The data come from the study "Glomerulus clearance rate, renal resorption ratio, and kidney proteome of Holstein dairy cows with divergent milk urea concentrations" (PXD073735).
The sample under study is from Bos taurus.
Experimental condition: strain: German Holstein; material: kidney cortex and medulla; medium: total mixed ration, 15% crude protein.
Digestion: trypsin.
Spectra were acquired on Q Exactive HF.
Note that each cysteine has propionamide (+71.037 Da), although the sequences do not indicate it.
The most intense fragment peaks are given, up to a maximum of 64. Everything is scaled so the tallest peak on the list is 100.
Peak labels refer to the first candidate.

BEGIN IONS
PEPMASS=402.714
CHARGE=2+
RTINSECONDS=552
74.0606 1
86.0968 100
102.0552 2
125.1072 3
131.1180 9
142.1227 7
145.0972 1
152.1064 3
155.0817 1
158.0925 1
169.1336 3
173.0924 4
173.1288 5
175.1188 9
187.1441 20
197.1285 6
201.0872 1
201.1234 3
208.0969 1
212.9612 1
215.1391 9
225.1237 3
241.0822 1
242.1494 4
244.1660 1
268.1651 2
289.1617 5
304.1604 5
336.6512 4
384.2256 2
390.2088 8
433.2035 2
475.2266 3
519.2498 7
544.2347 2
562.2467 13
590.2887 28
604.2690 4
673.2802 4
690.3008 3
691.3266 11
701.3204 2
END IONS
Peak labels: 175.1188 y1 +R; 390.2088 y3 +SQ; 519.2498 y4 +E; 590.2887 y5 +A; 215.1391 b2 +LT; 158.0925 y1-NH3; 197.1285 b2-H2O; 268.1651 b3-H2O; 187.1441 a2; 145.0972 int. TA-CO; 155.0817 int. TA-H2O; 173.0924 int. TA; 201.0872 int. AE; 74.0606 T immonium; 86.0968 L/I immonium; 102.0552 E immonium
Assignment: LTAESQR
How sure: 99%
Mods: none
Monoisotopic mass: 803.4137 Da
Share of listed intensity explained: 66%
Cleavages seen: 4 of 6
Protein: 2-oxo-4-hydroxy-4-carboxy-5-ureidoimidazoline decarboxylase (URAD, A5PJD0)
Residues: 80-86
Precursor neutral mass: 803.413 Da
Residues the ladder does not order: L1-T2, S5-Q6